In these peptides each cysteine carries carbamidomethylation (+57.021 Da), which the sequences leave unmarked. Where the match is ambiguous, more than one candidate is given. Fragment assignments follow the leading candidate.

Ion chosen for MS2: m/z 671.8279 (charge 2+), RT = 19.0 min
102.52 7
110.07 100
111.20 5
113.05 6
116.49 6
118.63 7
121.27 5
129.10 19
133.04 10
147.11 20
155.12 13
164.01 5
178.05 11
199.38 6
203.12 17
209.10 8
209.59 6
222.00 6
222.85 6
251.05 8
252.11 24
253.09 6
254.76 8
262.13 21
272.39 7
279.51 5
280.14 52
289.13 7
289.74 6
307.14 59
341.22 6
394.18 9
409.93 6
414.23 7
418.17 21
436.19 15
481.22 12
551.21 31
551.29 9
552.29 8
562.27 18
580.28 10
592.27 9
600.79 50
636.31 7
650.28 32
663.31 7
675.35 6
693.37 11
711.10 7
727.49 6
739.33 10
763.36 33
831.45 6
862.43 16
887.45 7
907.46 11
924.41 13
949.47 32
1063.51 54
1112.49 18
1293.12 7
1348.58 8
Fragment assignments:
110.07,immonium H
129.10,y1-H2O
133.04,immonium C(cam)
147.11,y1
209.10,int(AH)
252.11,int(HN)
262.13,b3-H2O
280.14,b3
289.13,y2-H2O
307.14,y2
394.18,b4
414.23,int(NSVI)
418.17,y3-H2O
436.19,y3
481.22,b5
551.21,y4
552.29,a6
562.27,b6-H2O
580.28,b6
592.27,y10-NH3++
600.79,y10++
636.31,y11++
650.28,y5
663.31,parent-NH3++
675.35,b7-H2O
693.37,b7
763.36,y6
862.43,y7
907.46,b9
949.47,y8
1063.51,y9
Likeliest peptide: AAHNSVIVDECK
ID confidence: confident
Alternative assignments: -
PTMs: only the fixed ones
Elemental formula: C55H91N17O20S
Error: +4.9 ppm
Explained intensity: 74%
Bond coverage: 11 of 11
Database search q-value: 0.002
Neutral mass: 1341.641 Da
Specificity: one end was not made by the enzyme

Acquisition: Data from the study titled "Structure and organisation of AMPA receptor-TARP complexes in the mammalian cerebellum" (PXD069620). Origin (species): Sus scrofa domesticus. Experimental condition: material: cerebellar synaptosome AMPA receptor complexes; treatment: GluA4 nanobody (Nb74) pull-down. Digest: trypsin. The spectra come from Q Exactive Plus, and fragmentation was by HCD.